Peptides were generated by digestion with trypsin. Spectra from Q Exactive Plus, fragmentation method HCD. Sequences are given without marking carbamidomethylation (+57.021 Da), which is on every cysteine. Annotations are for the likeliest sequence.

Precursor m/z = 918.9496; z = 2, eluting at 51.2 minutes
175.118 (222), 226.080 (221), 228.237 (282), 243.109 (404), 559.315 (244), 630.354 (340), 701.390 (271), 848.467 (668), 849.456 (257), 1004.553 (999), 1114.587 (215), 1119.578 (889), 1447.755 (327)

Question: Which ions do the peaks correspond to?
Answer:
175.12: y1 +R
559.32: y5
630.35: y6 +A
701.39: y7 +A
848.47: y8 +F
1004.55: y10 +GV
1119.58: y11 +D
1447.76: y14 +TNL
243.11: b2 +NQ
226.08: b2-NH3

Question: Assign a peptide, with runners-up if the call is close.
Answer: NQM[+15.9949]TNLDGVFAAGDIVR, 99%

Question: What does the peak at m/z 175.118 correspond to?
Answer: The ion observed at m/z 175.118 is y1. It represents the last residue (R), charge 1+.

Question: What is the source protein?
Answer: Glutamate synthase (NADPH) small chain GltD (gltD, A0A0H3CCY2), residues 430 to 446.

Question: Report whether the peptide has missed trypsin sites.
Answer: No, none.

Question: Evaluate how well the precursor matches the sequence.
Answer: Error +0.6 ppm vs. calculated m/z 918.9491.